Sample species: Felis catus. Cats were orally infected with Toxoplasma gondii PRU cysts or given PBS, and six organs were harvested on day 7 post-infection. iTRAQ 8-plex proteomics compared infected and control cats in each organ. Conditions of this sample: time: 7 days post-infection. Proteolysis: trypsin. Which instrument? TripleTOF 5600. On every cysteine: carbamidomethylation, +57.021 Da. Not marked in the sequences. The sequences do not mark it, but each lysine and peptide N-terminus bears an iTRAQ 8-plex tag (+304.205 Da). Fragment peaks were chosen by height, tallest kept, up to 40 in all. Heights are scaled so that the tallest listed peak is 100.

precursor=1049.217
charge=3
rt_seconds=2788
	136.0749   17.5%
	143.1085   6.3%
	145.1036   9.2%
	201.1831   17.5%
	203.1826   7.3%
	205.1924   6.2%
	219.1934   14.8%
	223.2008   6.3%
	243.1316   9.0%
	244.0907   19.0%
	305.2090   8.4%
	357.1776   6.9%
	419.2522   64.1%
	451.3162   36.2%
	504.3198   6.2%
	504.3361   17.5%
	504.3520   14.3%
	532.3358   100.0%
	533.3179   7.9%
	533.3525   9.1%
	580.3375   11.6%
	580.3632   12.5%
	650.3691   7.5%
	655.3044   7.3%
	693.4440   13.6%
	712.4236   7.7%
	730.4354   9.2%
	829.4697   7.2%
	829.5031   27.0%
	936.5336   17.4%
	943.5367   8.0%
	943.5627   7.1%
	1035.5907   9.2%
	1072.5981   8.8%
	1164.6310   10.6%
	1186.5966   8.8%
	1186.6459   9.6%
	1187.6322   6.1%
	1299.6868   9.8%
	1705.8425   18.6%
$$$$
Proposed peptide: NIPTVNENLENYYLEVNELEK
Probability: 0.99
Close rivals: none in contention
Molecular formula: C126[13C]14H221N33[15N]2O46
Backbone bonds with an ion: 14 of 20
Species: Felis catus
Order not fixed by the main ion series: P3-T4, L9-Y12, Y13-L14, N17-E18
Fragment assignments: y_1 451.3162; y_2 580.3632; y_3 693.4440; y_5 936.5336; y_6 1035.5907; y_7 1164.6310; b_1 419.2522; b_2 532.3358; b_4 730.4354; b_5 829.5031; b_6 943.5627; b_7 1072.5981; b_8 1186.6459; b_12 1705.8425; b_4-H2O 712.4236; a_2 504.3520; LE internal 243.1316; NE internal 244.0907; ENL internal 357.1776; PTVNEN internal 655.3044; imm(Y) 136.0749; cleaved tag 305.2090